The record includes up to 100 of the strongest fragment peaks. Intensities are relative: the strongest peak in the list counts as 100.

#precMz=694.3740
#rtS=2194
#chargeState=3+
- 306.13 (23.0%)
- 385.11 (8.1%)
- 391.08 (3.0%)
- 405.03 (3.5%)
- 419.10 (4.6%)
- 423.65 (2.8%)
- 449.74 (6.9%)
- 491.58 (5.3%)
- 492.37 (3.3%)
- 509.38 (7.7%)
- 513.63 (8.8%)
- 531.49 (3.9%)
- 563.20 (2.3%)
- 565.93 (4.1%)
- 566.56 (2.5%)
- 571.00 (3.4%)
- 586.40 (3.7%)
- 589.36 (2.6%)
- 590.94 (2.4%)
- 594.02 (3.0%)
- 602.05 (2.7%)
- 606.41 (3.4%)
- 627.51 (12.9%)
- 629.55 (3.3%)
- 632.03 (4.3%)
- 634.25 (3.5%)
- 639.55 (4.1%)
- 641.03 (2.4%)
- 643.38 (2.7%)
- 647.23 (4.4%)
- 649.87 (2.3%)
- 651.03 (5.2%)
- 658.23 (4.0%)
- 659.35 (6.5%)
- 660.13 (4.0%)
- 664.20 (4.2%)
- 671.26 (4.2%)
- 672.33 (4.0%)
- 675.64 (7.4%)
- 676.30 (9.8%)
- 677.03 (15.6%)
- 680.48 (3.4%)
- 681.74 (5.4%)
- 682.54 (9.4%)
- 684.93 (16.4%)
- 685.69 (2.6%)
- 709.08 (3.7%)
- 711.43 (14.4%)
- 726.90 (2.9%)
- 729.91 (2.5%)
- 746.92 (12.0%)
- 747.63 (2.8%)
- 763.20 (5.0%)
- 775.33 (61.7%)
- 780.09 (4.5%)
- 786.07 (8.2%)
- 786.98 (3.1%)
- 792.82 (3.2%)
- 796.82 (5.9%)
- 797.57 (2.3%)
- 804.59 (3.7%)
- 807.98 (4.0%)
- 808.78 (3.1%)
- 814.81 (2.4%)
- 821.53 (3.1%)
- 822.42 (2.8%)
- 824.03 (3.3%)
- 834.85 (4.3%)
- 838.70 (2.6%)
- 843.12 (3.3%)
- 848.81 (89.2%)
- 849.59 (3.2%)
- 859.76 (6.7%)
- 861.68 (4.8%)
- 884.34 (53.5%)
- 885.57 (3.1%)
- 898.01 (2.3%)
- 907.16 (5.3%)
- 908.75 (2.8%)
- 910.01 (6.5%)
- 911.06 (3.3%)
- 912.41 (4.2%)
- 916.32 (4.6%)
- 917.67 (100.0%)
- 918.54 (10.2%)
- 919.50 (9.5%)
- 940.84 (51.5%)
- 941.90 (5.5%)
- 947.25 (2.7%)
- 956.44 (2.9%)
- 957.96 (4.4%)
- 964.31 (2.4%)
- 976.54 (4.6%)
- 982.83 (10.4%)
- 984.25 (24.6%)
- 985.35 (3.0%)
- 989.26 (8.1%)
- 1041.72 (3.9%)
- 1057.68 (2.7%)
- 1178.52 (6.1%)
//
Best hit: ISLAFGAGADTIGVSYEKGPK
How sure: 99%
Molecular formula: C94H149N23O30 | Theoretical neutral mass: 2080.0841 Da | Explained intensity: 34% | Bond coverage: 6 of 20 | Protein match: trans-2-enoyl-CoA reductase (NAD(+)) (C8U37_11826, A0A2T5IEH6) | Protein positions: 59-79
Assigned peaks: [(711.43, "y(14)++"), (746.92, "y(15)++"), (775.33, "y(16)++"), (848.81, "y(17)++"), (884.34, "y(18)++"), (940.84, "y(19)++"), (385.11, "b(4)"), (589.36, "b(6)")]

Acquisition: The specimen is from Trichococcus patagoniensis. Sample conditions: strain: DSM 18806T; material: cells; treatment: growth at 30 °C; extract: French press lysate, in-gel tryptic digest; fraction: gel slice b. The peptides come from proteins digested with trypsin. Instrument and fragmentation method: LTQ Orbitrap, CID. Fragment masses are of low resolution, good to about 0.5 m/z.